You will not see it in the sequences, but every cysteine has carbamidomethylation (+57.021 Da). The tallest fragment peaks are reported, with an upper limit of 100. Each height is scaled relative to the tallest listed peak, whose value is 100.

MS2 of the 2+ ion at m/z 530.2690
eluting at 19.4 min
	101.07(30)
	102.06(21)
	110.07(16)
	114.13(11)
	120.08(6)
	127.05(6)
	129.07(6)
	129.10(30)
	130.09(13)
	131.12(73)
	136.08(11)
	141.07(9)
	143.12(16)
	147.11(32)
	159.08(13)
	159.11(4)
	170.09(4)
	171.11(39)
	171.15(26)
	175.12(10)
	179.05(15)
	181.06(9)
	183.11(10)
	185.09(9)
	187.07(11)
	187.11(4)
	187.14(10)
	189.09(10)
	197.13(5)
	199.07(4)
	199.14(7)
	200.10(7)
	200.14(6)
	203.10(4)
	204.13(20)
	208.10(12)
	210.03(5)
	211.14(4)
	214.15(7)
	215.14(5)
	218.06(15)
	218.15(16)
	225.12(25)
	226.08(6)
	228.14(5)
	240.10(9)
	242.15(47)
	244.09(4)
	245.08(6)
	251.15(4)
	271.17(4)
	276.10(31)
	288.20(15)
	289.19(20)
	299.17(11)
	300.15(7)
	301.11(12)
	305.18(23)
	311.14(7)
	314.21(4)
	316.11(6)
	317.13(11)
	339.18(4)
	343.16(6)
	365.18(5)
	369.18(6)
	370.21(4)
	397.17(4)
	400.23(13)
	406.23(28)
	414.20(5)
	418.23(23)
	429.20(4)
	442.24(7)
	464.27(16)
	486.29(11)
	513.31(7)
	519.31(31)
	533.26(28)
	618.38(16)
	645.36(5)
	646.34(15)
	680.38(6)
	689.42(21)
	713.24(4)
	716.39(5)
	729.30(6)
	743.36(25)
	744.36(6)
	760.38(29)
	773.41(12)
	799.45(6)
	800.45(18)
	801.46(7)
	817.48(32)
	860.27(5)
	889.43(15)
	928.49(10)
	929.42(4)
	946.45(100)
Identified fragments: {"y9": 946.45, "b2": 171.11, "y1": 147.11, "y1-H2O": 129.10, "y7": 760.38, "y5": 533.26, "y4": 418.23, "immonium E": 102.06, "y3": 289.19, "a2": 143.12, "y2": 218.15, "y8": 889.43, "y6": 646.34, "y1-NH3": 130.09, "internal GEN": 301.11, "b3": 300.15, "y2-H2O": 200.14, "internal DEA": 316.11, "internal NLD": 343.16, "b4": 414.20, "internal LDEA": 429.20, "y9-NH3": 929.42, "b4-NH3": 397.17, "y3-H2O": 271.17}
Candidate: IGENLDEAAK, 0.99
Mods: none
Calculated monoisotopic mass: 1058.5244 Da
Mass error: -0.9 ppm
Observed mass: 1058.523 Da
Order taken from the database: none

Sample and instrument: Enzyme: trypsin. Data were collected with HCD fragmentation on Q Exactive HF.